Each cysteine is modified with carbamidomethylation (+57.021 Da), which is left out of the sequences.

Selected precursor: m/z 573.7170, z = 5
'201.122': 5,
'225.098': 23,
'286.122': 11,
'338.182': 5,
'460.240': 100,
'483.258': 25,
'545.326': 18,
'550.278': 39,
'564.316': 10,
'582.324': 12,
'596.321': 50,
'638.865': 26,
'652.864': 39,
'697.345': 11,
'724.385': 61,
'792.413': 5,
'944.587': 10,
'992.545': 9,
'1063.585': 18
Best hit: SHLGTDEKPLLIIPGMVATVDIMTGKK
Posterior probability: 90%
Modified residues: none | Calculated monoisotopic mass: 2863.5551 Da | Precursor error: -2.3 ppm | Explained intensity: 54% | Observed mass: 2863.549 Da
What each peak is:
201.12 → internal TV
225.10 → b2
286.12 → internal PGM
338.18 → b3
483.26 → y14^3
564.32 → y5
596.32 → b11^2
652.86 → b12^2
724.39 → y14^2
992.55 → y9
1063.59 → y10

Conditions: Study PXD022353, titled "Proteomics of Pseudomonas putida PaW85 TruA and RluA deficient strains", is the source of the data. Sample from Pseudomonas putida KT2440. Sample details: strain: PaW85 (KT2440 isogenic); material: whole cells; genotype: wild type; medium: M9 glucose + casamino acids; time: mid-log phase. Enzyme: trypsin. Analysis was carried out on LTQ Orbitrap XL.